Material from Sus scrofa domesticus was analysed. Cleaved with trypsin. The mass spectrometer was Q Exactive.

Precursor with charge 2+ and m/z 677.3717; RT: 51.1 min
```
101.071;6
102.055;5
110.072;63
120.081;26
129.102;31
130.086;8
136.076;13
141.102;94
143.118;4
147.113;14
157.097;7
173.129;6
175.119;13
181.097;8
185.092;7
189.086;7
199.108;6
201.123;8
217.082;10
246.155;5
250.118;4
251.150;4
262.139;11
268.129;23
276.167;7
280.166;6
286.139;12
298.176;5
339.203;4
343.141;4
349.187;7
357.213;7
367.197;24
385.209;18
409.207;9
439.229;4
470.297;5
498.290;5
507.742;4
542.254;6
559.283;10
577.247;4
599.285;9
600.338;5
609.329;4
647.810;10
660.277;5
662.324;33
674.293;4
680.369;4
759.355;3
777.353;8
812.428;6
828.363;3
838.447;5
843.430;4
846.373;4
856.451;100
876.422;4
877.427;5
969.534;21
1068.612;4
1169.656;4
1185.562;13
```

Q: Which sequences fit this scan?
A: SPTVIPTVPGETR
Assignment confidence: 99%

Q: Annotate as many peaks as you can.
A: Imm-E (102.055); a2+ (157.097); y1+ (175.119); b2+ (185.092); b3-H2O+ (268.129); y2+ (276.167); internal PTV-H2O (280.166); b3+ (286.139); internal PTV (298.176); a4+ (357.213); b4-H2O+ (367.197); b4+ (385.209); a5+ (470.297); b5+ (498.290); y5-NH3+ (542.254); y5+ (559.283); y8-H2O+ (838.447); y8+ (856.451); y9+ (969.534); y10+ (1068.612); y11+ (1169.656)

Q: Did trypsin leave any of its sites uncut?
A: No missed sites.

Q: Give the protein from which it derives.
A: Ceruloplasmin (I3VKE6), residues 843 to 855 (not unique: other genes encoding it, 2).

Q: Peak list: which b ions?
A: b2, b3, b4 and b5.